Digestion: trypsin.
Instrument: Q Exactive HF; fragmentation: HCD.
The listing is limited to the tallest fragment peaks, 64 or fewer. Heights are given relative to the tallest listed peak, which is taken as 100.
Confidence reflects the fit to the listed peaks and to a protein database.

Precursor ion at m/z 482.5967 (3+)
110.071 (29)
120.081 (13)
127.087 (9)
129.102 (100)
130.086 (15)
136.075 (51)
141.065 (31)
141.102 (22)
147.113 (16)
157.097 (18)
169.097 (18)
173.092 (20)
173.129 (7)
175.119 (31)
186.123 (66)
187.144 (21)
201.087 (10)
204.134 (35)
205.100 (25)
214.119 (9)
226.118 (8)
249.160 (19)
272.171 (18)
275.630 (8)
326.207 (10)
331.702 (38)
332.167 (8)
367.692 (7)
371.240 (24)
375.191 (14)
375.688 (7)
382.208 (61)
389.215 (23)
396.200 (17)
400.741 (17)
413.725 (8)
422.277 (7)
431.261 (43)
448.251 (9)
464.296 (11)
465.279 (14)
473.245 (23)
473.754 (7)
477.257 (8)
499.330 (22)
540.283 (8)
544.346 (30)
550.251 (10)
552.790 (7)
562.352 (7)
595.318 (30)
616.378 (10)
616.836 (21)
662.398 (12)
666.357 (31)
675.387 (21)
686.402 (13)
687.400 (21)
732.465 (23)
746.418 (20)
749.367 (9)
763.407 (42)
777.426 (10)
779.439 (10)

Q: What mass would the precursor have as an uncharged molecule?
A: Using (m/z − 1.00728) × 3, the mass is 1444.768 Da.

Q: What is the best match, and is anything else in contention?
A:
- NVKDDKAMIGGLGK: very high, 99%

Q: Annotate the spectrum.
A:
129.10: y1-H2O
130.09: y1-NH3
147.11: y1
186.12: a2
204.13: y2
214.12: b2
431.26: y5
544.35: y6
552.79: y11²⁺
616.84: y12²⁺
675.39: y7
746.42: y8

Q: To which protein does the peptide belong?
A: Acetyl-coenzyme A carboxylase carboxyl transferase subunit alpha (accA, A0A223V296, Maribacter cobaltidurans), residues 90 to 103.

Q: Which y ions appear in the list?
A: y1, y2, y5, y6, y7, y8, y11 and y12.

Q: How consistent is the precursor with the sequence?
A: Against the calculated m/z of 482.5975, the error is -1.7 ppm.